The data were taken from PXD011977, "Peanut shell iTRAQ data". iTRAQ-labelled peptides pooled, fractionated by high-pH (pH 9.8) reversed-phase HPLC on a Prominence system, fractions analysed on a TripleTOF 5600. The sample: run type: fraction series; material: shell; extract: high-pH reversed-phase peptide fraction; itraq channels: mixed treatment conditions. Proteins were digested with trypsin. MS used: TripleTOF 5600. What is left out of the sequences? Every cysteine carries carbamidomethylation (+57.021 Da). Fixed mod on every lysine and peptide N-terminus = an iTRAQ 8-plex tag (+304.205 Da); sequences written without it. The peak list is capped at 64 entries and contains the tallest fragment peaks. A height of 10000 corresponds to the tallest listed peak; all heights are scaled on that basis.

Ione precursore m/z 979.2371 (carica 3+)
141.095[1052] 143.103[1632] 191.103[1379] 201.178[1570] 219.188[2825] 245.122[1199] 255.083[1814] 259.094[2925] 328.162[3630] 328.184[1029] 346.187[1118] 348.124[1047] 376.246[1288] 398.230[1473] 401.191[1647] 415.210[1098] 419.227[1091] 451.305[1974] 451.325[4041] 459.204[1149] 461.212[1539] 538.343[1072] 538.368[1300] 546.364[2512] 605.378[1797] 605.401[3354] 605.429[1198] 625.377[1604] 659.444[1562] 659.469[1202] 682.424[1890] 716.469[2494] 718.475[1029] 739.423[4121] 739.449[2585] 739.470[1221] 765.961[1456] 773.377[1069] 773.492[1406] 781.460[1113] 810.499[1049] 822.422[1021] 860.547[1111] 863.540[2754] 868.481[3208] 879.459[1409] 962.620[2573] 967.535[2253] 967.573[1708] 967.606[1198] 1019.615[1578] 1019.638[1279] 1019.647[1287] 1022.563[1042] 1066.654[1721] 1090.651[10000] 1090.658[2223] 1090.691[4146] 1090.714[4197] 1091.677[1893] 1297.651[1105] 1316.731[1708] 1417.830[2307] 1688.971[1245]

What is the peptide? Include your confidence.
AAVLGFVGAPFTLASYVVEGGSSK, probability 99%

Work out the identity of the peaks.
376.246 [b1]; 451.325 [y1]; 538.343 [y2]; 546.364 [b3]; 625.377 [y3]; 659.444 [b4]; 716.469 [b5]; 739.423 [y5]; 863.540 [b6]; 868.481 [y6]; 967.535 [y7]; 1019.615 [b8]; 1090.658 [b9]; 1417.830 [b12-H2O]; 1688.971 [b15-H2O]

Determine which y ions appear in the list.
y1, y2, y3, y5, y6 and y7.

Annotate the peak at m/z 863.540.
Identity of m/z 863.540: b6 - the first 6 residues (AAVLGF), charge 1+.

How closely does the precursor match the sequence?
A theoretical m/z of 979.2178 puts the error at +19.7 ppm.

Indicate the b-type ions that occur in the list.
b1, b3, b4, b5, b6, b8 and b9.